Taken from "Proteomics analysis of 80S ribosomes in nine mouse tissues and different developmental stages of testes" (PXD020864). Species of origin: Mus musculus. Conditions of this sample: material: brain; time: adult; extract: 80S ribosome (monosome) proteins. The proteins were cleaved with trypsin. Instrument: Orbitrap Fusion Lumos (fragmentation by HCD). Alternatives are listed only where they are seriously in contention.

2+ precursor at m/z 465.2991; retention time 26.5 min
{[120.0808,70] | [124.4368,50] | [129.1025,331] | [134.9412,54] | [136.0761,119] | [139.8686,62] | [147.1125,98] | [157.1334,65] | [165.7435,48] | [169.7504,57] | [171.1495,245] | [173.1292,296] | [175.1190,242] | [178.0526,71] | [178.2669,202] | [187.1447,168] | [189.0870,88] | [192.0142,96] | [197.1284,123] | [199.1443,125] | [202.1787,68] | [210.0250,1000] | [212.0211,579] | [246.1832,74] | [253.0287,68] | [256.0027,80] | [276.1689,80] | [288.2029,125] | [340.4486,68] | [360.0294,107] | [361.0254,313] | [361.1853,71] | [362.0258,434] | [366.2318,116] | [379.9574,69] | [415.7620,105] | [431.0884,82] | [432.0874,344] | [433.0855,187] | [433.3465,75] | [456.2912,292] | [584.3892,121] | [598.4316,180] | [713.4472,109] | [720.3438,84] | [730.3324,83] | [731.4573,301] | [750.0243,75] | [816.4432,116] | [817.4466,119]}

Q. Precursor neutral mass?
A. 928.584 Da, from (m/z − 1.00728) × 2.

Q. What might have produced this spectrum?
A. VVFKAPIR (0.99)

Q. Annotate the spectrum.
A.
m/z 120.0808: Imm-F
m/z 171.1495: a2
m/z 175.1190: y1
m/z 199.1443: b2
m/z 288.2029: y2
m/z 366.2318: y6++
m/z 415.7620: y7++
m/z 456.2912: y4
m/z 584.3892: y5
m/z 731.4573: y6

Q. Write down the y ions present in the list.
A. y1, y2, y4, y5, y6 and y7.

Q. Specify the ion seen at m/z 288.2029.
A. The peak at m/z 288.2029 comes from y2, that is, the last 2 residues (IR), charge 1+.